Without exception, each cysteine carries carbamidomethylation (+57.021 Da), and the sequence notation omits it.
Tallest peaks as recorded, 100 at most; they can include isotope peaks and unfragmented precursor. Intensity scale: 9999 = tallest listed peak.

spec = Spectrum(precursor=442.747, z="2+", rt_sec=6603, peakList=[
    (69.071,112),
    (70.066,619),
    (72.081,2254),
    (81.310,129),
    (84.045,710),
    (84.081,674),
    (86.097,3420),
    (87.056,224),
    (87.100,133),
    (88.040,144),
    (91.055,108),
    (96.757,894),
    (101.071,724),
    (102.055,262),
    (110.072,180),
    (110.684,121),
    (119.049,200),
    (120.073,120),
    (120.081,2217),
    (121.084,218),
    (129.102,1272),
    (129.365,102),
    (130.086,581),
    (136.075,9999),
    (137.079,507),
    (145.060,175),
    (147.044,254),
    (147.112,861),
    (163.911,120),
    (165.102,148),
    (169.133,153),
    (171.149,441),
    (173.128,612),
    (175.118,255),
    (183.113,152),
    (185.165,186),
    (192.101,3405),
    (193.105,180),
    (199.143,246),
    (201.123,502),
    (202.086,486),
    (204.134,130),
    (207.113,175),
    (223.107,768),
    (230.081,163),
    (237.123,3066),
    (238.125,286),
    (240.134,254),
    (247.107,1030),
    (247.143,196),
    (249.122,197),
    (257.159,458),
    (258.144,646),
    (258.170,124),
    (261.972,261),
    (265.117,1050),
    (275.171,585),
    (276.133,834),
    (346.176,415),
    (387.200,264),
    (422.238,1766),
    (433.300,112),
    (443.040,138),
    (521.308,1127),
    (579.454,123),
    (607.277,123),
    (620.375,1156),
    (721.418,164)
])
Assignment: YTVVFQK
Reliability: 0.99
Modified residues: none
Molecular formula: C43H65N9O11
Calculated mass: 883.4804 Da
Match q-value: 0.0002
Protein: Copper acquisition factor BIM1-like domain-containing protein (TRIADDRAFT_64148, B3S475)
Position in protein: 68-74
Precursor neutral mass: 883.479 Da
Residues whose order the peaks leave open: none
Peak labels:
mz,ion
147.112,y1
275.171,y2
422.238,y3
521.308,y4
620.375,y5
721.418,y6
265.117,b2
129.102,y1-H2O
130.086,y1-NH3
257.159,y2-H2O
258.144,y2-NH3
247.107,b2-H2O
346.176,b3-H2O
237.123,a2
171.149,internal VV-CO
173.128,internal TV-CO
183.113,internal TV-H2O
199.143,internal VV
201.123,internal TV
247.143,internal VF
276.133,internal FQ
72.081,immonium V
84.045,immonium Q-NH3
84.081,immonium K-NH3
101.071,immonium Q
120.081,immonium F
136.075,immonium Y
121.084,immonium F M+1
137.079,immonium Y M+1
238.125,a2 M+1

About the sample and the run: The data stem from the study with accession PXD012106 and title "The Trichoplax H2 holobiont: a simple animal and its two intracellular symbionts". The sample was prepared from Trichoplax sp. H2. Recorded for this sample: material: whole animals. Proteolytic enzyme: trypsin. Peptides were fragmented with HCD and the spectra were recorded on Q Exactive.